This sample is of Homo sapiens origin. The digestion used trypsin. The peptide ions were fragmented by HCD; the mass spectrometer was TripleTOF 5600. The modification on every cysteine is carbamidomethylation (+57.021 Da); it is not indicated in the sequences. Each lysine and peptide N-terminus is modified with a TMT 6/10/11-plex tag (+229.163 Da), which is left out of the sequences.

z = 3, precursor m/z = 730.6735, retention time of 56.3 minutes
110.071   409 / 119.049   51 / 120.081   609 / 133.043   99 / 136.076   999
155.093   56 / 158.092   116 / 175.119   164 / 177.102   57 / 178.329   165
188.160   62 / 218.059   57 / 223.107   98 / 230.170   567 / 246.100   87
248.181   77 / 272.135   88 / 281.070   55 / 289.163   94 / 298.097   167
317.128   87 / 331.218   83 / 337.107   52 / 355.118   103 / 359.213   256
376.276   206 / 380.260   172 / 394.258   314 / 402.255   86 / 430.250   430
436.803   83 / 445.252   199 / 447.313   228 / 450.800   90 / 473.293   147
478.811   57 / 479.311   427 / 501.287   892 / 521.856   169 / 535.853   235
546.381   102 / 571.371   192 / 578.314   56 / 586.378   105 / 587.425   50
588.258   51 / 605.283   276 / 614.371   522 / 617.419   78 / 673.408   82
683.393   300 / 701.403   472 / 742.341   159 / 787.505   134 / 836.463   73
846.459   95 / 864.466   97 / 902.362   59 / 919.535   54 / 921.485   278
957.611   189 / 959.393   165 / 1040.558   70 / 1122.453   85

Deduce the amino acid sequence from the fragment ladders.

The uncharged mass of the precursor at m/z 730.6735 (3+) is 2188.999 Da.

y series, reading in from the C-terminus, initial value water plus a proton (19.018):
y1 175.119: +156.101 = R
y ion 289.163: +114.044 = a mass that would fit N, or G + G
y ion 445.252: +156.089 = a gap that fits R, or G + V (order open)
y ion 605.283: +160.031 = C(+57.02)
y ion 742.341: +137.058 = H
y ion 959.393: +217.052 = a gap that fits C(+57.02) + G (order open)
y ion 1122.453: +163.060 = Y
Delta (MH+ - last y): 1067.55 = a stretch of undetermined residues

b series, N-terminal residue first, counted from a proton (1.007):
b1 359.213: +358.206 = E with the terminal +229.16
b2 430.250: +71.037 = A
b3 501.287: +71.037 = A
b4 614.371: +113.084 = L/I
b5 701.403: +87.032 = S
b6 864.466: +163.063 = Y
b7 921.485: +57.019 = G

The complement of y 1122.453 lies 147.08 from b 921.485: F

That gives EAALSYGFY<gap 217.052>HC<gap 156.089><gap 114.044>R; these steps do not settle the rest. I and L are not distinguished.

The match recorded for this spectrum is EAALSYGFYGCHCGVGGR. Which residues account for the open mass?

217.052: GC(cam), 217.052 by calculation
156.089: GV, 156.090 by calculation
114.044: GG, 114.043 by calculation
The whole peptide comes to 2188.999 Da, against 2188.999 measured.

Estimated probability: 0.99
Ion assignments:
175.119  y1
289.163  y3
445.252  y5
605.283  y6
742.341  y7
959.393  y9
1122.453  y10
359.213  b1
430.250  b2
501.287  b3
614.371  b4
701.403  b5
864.466  b6
921.485  b7
158.092  y1-NH3
272.135  y3-NH3
588.258  y6-NH3
683.393  b5-H2O
846.459  b6-H2O
331.218  a1
402.255  a2
473.293  a3
586.378  a4
673.408  a5
218.059  int GC
298.097  int CH
317.128  int CGV
355.118  int GCH
110.071  immonium H
120.081  immonium F
133.043  immonium C(cam)
136.076  immonium Y
230.170  intact tag
Probable second peptide in the scan: KAEIGIAMGSGTAVAK/3 at m/z 731.11, with y1 376.276, y2 447.313, y3 546.381, y4 617.419, b3 787.505, y8 919.535, b5 957.611